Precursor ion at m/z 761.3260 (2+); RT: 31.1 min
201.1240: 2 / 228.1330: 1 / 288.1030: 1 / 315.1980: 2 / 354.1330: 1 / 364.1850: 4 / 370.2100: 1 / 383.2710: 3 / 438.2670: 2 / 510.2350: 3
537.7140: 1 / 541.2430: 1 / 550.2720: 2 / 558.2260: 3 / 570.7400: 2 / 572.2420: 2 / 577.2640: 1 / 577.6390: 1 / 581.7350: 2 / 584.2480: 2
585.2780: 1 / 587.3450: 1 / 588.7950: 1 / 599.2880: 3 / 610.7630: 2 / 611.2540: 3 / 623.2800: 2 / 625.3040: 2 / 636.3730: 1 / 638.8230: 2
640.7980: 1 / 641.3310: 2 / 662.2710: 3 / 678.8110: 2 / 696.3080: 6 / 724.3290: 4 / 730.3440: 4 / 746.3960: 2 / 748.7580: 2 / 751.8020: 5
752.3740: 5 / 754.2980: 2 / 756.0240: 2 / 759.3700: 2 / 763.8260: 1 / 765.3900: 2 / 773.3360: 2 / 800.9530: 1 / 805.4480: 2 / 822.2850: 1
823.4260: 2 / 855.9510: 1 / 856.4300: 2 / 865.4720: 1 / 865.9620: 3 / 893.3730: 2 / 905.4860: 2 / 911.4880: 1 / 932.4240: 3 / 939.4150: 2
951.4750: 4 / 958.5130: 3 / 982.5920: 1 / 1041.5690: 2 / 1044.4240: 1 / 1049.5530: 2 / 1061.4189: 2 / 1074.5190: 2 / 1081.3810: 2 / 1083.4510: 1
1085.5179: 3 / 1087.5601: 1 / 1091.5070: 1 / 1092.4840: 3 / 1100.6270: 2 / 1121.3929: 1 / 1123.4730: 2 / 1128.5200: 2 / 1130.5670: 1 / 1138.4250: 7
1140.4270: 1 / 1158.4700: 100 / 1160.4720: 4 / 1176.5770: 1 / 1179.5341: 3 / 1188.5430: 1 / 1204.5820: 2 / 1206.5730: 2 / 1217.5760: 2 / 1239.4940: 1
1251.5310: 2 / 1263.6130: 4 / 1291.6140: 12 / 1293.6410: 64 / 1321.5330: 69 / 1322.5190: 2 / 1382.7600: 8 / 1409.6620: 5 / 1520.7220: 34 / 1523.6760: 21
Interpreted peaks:
* 1061.4189 = y8
* 1158.4700 = y9 +P
* 1321.5330 = y10 +Y
* 201.1240 = b2 +SL
* 364.1850 = b3 +Y
* 570.7400 = y9-H2O^2+
Proposed sequence: SLYPEC[+57.0215]DFSFEK (prob. 80%); else other (prob. 20%)

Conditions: The sample is from Periconia digitata. Recorded for this sample: strain: Y3 (CNCM I-4278); material: mycelium. Peptides were produced with trypsin as the protease. Instrument used: timsTOF Pro.